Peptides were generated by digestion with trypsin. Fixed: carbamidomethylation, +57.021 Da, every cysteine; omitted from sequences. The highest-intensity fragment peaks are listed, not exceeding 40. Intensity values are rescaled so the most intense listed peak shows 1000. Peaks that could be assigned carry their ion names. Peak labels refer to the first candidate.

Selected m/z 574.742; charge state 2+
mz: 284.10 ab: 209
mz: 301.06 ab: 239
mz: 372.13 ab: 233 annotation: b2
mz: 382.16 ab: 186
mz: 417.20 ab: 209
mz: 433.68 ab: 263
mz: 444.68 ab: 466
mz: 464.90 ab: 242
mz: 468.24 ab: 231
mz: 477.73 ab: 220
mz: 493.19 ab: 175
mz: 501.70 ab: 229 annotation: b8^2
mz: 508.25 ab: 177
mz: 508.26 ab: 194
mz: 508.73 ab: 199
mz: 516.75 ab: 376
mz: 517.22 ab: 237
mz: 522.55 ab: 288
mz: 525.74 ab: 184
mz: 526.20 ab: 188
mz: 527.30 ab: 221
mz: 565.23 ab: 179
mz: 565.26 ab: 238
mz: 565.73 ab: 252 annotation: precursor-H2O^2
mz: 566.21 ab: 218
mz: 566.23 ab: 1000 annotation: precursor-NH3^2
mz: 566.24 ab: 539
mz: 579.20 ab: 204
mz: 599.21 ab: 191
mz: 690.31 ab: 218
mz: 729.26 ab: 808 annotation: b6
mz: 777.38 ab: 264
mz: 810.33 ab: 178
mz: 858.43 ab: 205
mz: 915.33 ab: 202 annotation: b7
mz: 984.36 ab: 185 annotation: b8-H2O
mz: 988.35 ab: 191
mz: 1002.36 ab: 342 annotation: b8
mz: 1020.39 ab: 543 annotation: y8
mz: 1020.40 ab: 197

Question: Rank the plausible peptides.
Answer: KY(ph)GEGNWSK
Estimated confidence: 0.98

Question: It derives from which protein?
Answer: Telomeric repeat-binding factor 1 (TERF1, P54274), residues 397 to 405.

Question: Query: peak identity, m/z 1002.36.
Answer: Identity of m/z 1002.36: b8 - the first 8 residues (KYGEGNWS), charge 1+.

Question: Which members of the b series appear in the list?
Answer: b2, b6, b7 and b8.

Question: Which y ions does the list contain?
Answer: y8.